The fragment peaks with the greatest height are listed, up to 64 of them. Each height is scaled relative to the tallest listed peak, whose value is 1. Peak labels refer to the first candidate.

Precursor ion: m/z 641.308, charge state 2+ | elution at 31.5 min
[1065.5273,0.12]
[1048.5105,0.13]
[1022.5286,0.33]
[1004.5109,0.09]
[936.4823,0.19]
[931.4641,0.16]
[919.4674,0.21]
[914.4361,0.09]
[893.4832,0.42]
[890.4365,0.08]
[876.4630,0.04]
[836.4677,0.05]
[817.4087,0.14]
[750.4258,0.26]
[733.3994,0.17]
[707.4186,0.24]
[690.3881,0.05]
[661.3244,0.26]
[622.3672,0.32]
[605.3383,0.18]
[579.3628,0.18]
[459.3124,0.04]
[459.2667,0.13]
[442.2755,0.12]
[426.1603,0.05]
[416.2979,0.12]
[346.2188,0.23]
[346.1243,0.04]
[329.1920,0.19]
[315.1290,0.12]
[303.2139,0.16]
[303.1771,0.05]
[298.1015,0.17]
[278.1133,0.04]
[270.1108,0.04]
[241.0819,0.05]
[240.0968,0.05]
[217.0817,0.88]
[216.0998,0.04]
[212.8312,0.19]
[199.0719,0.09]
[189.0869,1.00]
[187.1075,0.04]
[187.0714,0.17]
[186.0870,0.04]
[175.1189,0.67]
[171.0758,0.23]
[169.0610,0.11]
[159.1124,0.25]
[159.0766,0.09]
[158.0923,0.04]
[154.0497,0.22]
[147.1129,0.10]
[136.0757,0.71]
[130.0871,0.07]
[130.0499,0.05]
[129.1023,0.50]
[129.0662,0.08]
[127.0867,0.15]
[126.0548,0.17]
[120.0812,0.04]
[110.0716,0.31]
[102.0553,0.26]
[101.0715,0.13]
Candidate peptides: not identified
Precursor neutral mass: 1280.601 Da

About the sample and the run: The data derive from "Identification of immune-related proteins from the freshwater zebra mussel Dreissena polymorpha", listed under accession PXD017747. Sample source (organism): Dreissena polymorpha. The sample was digested using trypsin. Recorded on Q Exactive HF.